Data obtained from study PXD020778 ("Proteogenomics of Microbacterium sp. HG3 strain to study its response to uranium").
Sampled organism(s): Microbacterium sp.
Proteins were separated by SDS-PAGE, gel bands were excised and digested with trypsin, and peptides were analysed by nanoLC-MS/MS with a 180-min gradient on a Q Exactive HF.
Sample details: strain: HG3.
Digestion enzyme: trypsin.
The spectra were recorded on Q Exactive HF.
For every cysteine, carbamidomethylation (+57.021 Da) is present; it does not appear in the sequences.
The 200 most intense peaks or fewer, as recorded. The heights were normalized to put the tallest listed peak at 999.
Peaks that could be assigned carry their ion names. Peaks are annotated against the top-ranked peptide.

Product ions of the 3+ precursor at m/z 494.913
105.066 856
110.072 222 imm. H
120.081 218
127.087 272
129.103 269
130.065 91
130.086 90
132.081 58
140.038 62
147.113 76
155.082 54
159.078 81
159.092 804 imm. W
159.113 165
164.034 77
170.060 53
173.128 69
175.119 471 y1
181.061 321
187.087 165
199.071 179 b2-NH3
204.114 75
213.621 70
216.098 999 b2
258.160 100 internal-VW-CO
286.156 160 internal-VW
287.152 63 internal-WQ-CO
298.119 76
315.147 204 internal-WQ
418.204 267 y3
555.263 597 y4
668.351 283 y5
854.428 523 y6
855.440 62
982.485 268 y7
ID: SQVWQWIHQDR (0.99)
Monoisotopic mass: 1481.7164 Da; Explained intensity: 61%; Backbone bonds with an ion: 7 of 10; Protein match: Malate synthase A (aceB, A0ACD4B455); Protein positions: 476-486